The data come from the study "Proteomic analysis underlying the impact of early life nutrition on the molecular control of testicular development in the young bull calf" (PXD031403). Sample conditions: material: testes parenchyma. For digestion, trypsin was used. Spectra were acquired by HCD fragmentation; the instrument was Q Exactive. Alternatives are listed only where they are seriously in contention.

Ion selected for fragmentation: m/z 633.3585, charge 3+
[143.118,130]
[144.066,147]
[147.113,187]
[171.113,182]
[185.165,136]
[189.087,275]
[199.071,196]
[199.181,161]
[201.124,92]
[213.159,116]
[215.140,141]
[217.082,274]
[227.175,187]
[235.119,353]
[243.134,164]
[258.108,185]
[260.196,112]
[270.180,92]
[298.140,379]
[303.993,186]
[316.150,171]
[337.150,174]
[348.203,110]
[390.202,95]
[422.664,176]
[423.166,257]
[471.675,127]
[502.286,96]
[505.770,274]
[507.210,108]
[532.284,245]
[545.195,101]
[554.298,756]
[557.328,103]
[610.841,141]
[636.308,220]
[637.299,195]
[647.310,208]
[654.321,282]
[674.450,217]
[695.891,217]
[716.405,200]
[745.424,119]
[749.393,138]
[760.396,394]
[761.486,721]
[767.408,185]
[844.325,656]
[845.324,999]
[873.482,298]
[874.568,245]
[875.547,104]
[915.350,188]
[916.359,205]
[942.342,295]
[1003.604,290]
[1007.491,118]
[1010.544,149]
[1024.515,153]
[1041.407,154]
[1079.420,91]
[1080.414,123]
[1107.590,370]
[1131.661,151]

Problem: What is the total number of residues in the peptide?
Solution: A total of 17 residues.

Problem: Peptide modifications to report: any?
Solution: No, none.

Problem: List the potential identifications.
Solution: QPQVNSLQEISSTLLIK [99%]

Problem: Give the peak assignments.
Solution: 761.486 [y7], 1003.604 [y9], 654.321 [b6], 874.568 [y8], 636.308 [b6-H2O], 674.450 [y6], 637.299 [b6-NH3], 147.113 [y1], 767.408 [b7], 337.150 [b3-NH3], 1024.515 [b9], 1131.661 [y10], 749.393 [b7-H2O], 1007.491 [b9-NH3], 260.196 [y2], 557.328 [y10-H2O++]